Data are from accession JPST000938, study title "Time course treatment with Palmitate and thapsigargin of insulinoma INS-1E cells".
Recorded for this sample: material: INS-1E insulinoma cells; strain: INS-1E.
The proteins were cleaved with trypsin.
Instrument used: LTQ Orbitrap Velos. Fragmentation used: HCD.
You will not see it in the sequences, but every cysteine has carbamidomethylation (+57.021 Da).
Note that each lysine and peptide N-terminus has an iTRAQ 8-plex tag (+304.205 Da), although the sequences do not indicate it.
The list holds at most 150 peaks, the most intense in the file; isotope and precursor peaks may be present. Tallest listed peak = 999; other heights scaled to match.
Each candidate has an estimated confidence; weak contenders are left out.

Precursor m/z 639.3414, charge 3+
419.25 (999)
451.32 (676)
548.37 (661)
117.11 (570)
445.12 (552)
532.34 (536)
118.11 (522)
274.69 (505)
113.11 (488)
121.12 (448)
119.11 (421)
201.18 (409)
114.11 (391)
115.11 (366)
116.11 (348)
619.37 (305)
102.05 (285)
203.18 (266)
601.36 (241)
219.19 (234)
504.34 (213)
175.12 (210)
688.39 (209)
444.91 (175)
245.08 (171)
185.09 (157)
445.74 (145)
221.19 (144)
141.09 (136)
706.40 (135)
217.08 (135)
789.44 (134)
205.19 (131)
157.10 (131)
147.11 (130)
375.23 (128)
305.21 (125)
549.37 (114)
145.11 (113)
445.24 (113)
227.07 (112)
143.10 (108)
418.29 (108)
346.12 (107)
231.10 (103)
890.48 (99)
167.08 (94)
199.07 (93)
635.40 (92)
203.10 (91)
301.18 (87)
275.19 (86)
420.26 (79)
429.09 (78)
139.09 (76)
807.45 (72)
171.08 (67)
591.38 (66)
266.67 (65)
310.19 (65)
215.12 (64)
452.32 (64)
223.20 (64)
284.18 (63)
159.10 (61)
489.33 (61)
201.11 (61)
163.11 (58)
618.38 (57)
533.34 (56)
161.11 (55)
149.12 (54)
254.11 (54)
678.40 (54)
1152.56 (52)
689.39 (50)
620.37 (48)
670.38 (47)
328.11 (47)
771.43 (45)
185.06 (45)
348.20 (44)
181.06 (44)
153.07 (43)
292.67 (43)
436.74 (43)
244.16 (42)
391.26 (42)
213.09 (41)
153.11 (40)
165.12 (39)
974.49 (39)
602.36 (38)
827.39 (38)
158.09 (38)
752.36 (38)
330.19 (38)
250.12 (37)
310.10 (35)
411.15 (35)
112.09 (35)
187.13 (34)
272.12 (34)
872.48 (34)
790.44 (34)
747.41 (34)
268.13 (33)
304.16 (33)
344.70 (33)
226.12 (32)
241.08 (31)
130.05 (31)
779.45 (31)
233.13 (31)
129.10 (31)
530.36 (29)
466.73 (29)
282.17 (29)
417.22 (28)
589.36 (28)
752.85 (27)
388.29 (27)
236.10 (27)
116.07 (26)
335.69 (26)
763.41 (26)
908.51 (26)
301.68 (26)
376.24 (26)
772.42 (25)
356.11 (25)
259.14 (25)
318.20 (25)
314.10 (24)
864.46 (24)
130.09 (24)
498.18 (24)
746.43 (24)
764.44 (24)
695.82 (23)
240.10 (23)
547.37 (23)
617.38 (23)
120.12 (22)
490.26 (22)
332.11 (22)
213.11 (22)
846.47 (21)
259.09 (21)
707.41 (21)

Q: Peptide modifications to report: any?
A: Modifications to report: none.

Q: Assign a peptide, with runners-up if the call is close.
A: NLSSTTEDESPK 0.99

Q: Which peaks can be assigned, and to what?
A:
419.25  b1
451.32  y1
548.37  y2
117.11  reporter
532.34  b2
118.11  reporter
274.69  y2 2+
113.11  reporter
121.12  reporter
119.11  reporter
114.11  reporter
115.11  reporter
116.11  reporter
619.37  b3
102.05  imm E
601.36  b3-H2O
504.34  a2
688.39  b4-H2O
245.08  int(ED)
185.09  int(SP)
706.40  b4
217.08  int(ES)
789.44  b5-H2O
157.10  int(SP-CO)
305.21  intact tag
549.37  y2 isotope
227.07  int(ED-H2O)
346.12  int(TED)
231.10  int(TE)
890.48  b6-H2O
167.08  int(SP-H2O)
199.07  int(ES-H2O)
635.40  y3
203.10  int(TT)
275.19  y2 2+ isotope
420.26  b1 isotope
807.45  b5
591.38  a3
452.32  y1 isotope
618.38  y3-NH3
533.34  b2 isotope
678.40  a4
1152.56  b8
689.39  b4-H2O isotope
620.37  b3 isotope
328.11  int(TED-H2O)
391.26  a1
213.09  int(TE-H2O)
602.36  b3-H2O isotope
790.44  b5-H2O isotope
747.41  y4-NH3
779.45  a5
530.36  y2-H2O
318.20  y3 2+
314.10  int(DES-H2O)
746.43  y4-H2O
764.44  y4
617.38  y3-H2O
120.12  reporter
332.11  int(DES)
707.41  b4 isotope